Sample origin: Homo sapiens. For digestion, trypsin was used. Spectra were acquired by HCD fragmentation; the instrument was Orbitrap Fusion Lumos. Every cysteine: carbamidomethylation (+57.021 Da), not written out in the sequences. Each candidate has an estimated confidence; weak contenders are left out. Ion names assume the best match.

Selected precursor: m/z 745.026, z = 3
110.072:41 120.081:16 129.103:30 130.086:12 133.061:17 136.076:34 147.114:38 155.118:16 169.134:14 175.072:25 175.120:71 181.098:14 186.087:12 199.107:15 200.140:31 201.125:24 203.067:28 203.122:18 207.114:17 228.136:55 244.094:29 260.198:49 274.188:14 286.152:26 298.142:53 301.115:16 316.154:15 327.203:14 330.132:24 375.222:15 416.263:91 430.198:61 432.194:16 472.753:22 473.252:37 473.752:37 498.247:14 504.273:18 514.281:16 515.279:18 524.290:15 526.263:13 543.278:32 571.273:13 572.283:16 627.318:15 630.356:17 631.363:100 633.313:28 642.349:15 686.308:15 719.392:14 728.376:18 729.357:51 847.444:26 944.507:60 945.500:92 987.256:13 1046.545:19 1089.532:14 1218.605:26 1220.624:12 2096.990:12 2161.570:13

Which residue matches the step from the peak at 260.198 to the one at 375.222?
A difference of 115.024 is observed; it matches aspartate (D), residue mass 115.027.

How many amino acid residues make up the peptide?
20 residues long.

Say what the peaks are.
147.114 y1 +K; 260.198 y2 +L; 375.222 y3 +D; 504.273 y4 +E; 633.313 y5 +E; 847.444 y7 +TL; 944.507 y8 +P; 472.753 y8 2+; 203.067 b2 +DS; 316.154 b3 +L; 430.198 b4 +N; 543.278 b5 +I; 642.349 b6 +V; 129.103 y1-H2O; 130.086 y1-NH3; 572.283 y10-NH3 2+; 298.142 b3-H2O; 175.072 a2; 301.115 int DQG; 327.203 int NIV

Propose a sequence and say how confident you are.
DSLNIVMDQGDTPTLEEDLK, probability 0.99

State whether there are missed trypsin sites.
None were missed.

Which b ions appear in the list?
b2, b3, b4, b5 and b6.